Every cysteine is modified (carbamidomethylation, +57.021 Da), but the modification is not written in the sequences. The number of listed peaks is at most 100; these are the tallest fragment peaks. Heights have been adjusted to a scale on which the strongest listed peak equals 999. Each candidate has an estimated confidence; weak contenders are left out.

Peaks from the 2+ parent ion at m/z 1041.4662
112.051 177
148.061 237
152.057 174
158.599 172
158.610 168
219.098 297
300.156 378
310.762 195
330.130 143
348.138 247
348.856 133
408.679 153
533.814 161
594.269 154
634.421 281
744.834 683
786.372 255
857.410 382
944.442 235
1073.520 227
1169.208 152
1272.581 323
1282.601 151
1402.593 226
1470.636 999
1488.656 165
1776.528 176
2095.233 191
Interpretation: EGRSQDLASQAEESFVEAE - 0.90
PTMs: none; Error: -0.3 ppm; Intensity explained: 60%; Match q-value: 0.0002; Protein's organism: Escherichia coli; Order not fixed by the main ion series: E1-L7, Q10-E12, E13-S14, F15-V16
Fragment assignments:
148.061 → y1+
219.098 → y2+
348.138 → y3+
786.372 → b7+
857.410 → b8+
944.442 → b9+
1272.581 → b12+
1488.656 → b14+
744.834 → b14++
330.130 → y3-H2O+
1470.636 → b14-H2O+
300.156 → DLA internal

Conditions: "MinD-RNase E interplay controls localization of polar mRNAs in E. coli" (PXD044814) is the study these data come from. The sample comes from Escherichia coli. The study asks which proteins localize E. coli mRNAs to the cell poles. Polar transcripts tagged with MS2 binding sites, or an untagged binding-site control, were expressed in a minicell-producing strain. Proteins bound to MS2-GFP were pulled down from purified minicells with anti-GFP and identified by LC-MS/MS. Conditions of this sample: strain: chi1488 (minicell-producing); material: minicells (cell poles); extract: anti-GFP pull-down of MS2-GFP-bound RNA, on-bead tryptic digest. Cleavage enzyme: trypsin. MS/MS acquired on Q Exactive Plus. Charge deconvolution was applied to those fragments whose charge was readable.